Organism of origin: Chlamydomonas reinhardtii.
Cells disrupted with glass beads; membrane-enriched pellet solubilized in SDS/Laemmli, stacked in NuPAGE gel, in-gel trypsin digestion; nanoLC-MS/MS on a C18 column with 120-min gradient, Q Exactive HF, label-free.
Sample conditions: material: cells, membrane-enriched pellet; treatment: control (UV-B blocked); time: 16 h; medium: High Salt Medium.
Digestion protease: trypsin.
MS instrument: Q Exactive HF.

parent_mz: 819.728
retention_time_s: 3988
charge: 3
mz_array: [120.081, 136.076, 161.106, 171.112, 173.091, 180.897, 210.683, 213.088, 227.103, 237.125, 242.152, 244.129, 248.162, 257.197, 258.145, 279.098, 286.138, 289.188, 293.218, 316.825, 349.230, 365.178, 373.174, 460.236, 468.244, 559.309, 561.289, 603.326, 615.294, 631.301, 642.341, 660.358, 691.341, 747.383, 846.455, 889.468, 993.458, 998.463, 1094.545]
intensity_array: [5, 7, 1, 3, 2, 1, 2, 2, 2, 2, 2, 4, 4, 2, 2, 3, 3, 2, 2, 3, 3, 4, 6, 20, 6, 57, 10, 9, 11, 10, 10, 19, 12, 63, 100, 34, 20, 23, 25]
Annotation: 559.31 y5, 660.36 y6 +T, 747.38 y7 +S, 846.46 y8 +V, 173.09 b2 +TA, 244.13 b3 +A, 373.17 b4 +E, 615.29 b6 +LE, 258.15 y2-H2O, 642.34 y6-H2O, 468.24 b5-H2O, 171.11 internal AV, 279.10 internal YD, 286.14 internal DAV, 120.08 Imm-F, 136.08 Imm-Y
What it could be: {"TAAELEADQSFYDAVVSTPSVEK": "high, 90%"}
Calculated mass: 2456.1595 Da
Bond coverage: 8 of 22
From protein: Chalcone-flavonone isomerase family protein (CHLRE_01g007600v5, A0A2K3E5A4)
Position in protein: 124-146
Protein's organism: Chlamydomonas reinhardtii
Order not shown by the fragments: T1-A2, L5-E6, A7-V15, P19-K23